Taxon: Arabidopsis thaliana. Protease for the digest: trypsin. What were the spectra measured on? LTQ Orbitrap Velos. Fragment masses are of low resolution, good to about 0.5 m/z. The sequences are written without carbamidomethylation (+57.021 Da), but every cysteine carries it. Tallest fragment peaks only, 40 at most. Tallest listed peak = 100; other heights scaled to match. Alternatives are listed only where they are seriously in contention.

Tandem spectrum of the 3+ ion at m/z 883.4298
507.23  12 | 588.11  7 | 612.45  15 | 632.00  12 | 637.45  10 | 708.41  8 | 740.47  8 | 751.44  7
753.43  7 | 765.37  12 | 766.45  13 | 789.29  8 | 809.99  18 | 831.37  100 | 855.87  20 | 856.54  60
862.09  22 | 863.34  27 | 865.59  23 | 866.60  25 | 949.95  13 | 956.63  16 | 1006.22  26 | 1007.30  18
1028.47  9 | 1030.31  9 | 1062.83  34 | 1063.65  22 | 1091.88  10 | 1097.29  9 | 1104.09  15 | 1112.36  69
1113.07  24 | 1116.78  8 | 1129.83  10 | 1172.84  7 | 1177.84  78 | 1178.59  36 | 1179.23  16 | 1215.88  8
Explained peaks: y17^2 at 949.95, y18^2 +L at 1006.22, y19^2 +L at 1062.83, y20^2 +V at 1112.36, y21^2 +M at 1177.84, y22^3 +H at 831.37, b6 at 751.44, b4-H2O at 507.23
Candidate: [+42.0106]-DHMVLLEFVTAAGITHGM[+15.9949]DELYK 0.30; or EGKPMRRCTNIRPGETGMDVTSR 0.05